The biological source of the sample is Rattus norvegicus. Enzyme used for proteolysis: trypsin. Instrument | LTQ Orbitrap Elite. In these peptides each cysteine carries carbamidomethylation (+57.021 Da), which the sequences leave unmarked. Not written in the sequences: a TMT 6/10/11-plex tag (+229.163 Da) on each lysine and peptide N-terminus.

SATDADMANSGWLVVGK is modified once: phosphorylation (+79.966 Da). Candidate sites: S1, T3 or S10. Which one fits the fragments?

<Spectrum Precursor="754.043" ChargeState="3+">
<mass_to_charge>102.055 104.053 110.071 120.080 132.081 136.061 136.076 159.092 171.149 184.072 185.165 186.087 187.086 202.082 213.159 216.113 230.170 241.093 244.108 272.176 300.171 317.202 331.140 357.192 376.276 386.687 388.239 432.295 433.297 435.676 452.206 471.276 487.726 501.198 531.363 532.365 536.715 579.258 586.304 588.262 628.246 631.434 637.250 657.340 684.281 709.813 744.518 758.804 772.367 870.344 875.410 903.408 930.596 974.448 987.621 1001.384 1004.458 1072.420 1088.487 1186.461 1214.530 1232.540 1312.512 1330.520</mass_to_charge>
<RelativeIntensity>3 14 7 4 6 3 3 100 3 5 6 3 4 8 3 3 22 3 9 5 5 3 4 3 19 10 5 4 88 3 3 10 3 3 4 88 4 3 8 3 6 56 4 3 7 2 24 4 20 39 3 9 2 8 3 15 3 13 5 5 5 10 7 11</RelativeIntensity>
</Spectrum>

Modified at T3: SAT[+79.9663]DADMANSGWLVVGK. Placement on T3 fits b1 at 317.202 and b2 at 388.239; placement on S1 does not. The signal assigned to b6 at 870.344, b7 at 1001.384 and b8 at 1072.420 is compatible with T3 and not with S10.

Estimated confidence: fairly high
Peak identities:
376.276,y1
433.297,y2
532.365,y3
631.434,y4
744.518,y5
930.596,y6
987.621,y7
317.202,b1
388.239,b2
684.281,b4
870.344,b6
1001.384,b7
1072.420,b8
1186.461,b9
1330.520,b11
471.276,b3-H3PO4
586.304,b4-H3PO4
657.340,b5-H3PO4
772.367,b6-H3PO4
903.408,b7-H3PO4
974.448,b8-H3PO4
1088.487,b9-H3PO4
1232.540,b11-H3PO4
1312.512,b11-H2O
184.072,int NS-H2O
185.165,int LV-CO
186.087,int AN
202.082,int NS
213.159,int LV
216.113,int GW-CO
244.108,int GW
272.176,int WL-CO
300.171,int WL
331.140,int SGW
357.192,int GWL
104.053,Imm-M
159.092,Imm-W
230.170,intact tag